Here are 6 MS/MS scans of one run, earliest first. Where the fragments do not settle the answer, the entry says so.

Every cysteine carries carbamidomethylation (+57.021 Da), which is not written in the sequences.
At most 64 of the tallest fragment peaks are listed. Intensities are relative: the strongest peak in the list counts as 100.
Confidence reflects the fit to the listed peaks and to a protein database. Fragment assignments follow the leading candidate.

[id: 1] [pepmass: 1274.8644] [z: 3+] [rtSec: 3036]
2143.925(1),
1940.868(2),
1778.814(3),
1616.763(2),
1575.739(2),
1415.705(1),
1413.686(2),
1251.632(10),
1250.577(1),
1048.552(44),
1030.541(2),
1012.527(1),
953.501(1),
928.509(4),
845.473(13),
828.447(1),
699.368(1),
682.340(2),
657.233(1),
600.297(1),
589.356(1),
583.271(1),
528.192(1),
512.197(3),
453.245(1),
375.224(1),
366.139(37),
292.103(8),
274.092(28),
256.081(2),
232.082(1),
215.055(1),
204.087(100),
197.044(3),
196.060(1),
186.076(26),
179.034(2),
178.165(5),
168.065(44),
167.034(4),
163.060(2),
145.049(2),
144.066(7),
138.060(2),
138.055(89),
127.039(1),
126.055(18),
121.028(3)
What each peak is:
204.087  ox HexNAc
138.055  ox HexNAc fragment
168.065  ox HexNAc-2H2O
1048.552  Y1
366.139  ox HexHexNAc
274.092  ox NeuAc-H2O
186.076  ox HexNAc-H2O
845.473  Y0
1251.632  Y2
292.103  ox NeuAc
144.066  ox HexNAc fragment
512.197  ox HexHexNAcFuc
1413.686  Y3
1575.739  Y4
682.340  b(7)-17
699.368  b(7)
600.297  b(6)
528.192  ox Hex2HexNAc
583.271  b(6)-17
375.224  y(3)
589.356  y(5)
453.245  b(5)-18
657.233  ox HexHexNAcNeuAc
Ranked matches:
#1 ANATIEVK with an N-glycan of about 2977 Da, composition not settled | high
Neutral mass: 3821.571 Da

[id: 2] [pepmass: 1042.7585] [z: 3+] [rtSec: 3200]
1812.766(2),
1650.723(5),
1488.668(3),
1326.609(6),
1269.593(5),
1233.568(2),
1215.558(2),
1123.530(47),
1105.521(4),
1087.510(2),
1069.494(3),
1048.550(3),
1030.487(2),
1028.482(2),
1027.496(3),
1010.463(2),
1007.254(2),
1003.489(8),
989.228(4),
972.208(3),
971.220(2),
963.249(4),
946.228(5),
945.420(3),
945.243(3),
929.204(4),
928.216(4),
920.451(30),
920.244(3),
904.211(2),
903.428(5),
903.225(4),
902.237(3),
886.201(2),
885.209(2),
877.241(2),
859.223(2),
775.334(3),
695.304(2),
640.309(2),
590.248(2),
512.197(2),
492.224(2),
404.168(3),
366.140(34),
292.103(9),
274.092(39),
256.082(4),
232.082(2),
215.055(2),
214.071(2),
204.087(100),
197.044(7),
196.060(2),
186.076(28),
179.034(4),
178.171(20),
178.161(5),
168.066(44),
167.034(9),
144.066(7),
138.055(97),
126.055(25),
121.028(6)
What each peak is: nothing assigned
Ranked matches: unassigned
Neutral mass: 3125.254 Da

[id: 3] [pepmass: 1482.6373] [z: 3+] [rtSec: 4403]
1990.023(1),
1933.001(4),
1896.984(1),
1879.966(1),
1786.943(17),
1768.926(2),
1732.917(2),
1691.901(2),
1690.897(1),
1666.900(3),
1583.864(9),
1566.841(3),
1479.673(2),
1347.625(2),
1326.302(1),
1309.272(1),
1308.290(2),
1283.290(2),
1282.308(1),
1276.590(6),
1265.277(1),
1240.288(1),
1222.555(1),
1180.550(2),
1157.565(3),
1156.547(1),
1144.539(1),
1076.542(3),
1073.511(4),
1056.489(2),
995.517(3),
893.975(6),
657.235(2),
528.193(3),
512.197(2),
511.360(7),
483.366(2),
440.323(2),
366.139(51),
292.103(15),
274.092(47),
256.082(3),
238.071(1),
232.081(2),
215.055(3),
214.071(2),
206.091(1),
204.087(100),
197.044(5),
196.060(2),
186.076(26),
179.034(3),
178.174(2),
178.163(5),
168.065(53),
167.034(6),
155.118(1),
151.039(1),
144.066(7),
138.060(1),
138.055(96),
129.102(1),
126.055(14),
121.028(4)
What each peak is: nothing assigned
Ranked matches: unidentified
Neutral mass: 4444.890 Da

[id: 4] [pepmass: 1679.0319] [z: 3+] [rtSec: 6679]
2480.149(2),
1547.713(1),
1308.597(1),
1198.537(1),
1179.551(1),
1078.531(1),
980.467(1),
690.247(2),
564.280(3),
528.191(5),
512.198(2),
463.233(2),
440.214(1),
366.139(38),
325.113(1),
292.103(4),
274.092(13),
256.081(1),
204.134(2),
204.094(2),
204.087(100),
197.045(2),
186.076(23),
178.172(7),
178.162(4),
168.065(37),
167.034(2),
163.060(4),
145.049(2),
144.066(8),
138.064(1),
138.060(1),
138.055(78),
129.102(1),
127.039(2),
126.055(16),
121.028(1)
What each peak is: nothing assigned
Ranked matches: no reliable match
Neutral mass: 5034.074 Da

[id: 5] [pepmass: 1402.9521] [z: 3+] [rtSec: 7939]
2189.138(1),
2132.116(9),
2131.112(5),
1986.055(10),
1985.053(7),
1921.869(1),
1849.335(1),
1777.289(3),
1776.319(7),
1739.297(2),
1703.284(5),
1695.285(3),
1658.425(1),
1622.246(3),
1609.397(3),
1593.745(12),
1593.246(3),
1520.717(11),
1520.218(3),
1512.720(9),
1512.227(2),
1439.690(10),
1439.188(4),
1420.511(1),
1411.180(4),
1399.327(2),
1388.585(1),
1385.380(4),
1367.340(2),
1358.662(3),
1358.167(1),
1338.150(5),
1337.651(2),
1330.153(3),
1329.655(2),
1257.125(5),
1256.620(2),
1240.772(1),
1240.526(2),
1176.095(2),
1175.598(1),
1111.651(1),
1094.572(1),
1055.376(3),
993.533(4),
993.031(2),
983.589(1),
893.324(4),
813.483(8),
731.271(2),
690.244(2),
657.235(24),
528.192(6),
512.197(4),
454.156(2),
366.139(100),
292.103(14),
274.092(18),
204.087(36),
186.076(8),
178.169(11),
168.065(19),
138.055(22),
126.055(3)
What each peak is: nothing assigned
Ranked matches: unidentified
Neutral mass: 4205.834 Da

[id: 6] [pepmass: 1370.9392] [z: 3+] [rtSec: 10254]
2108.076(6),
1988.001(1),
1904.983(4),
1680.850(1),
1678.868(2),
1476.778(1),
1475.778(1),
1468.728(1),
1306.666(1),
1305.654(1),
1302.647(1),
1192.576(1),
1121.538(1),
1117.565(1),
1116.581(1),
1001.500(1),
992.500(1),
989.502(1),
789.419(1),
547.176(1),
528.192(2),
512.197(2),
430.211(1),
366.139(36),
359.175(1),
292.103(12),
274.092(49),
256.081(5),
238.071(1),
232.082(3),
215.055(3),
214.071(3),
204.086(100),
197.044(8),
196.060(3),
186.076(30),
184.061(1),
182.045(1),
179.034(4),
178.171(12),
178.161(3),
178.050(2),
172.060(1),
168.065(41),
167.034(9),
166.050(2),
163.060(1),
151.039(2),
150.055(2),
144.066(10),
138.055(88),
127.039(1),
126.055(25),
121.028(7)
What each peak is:
204.086  ox HexNAc
138.055  ox HexNAc fragment
274.092  ox NeuAc-H2O
168.065  ox HexNAc-2H2O
366.139  ox HexHexNAc
186.076  ox HexNAc-H2O
292.103  ox NeuAc
144.066  ox HexNAc fragment
2108.076  Y1
1904.983  Y0
528.192  ox Hex2HexNAc
512.197  ox HexHexNAcFuc
359.175  b(3)
1116.581  b(10)
1476.778  y(12) iso1
1475.778  y(12)
430.211  b(4)
789.419  y(6)
1302.647  b(11)
989.502  y(8)
Ranked matches:
#1 LMNAPLYLAEWQNITK, glycosylated (about 2206 Da of glycan, composition uncertain) | high
Neutral mass: 4109.796 Da

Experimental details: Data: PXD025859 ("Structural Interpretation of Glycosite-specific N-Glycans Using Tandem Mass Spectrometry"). Sample details: organism: Mus musculus; material: brain; treatment: untreated; extract: C18 desalting, MAX then HILIC glycopeptide enrichment. For digestion, trypsin was used. The peptide ions were fragmented by HCD; the mass spectrometer was Orbitrap Fusion Lumos.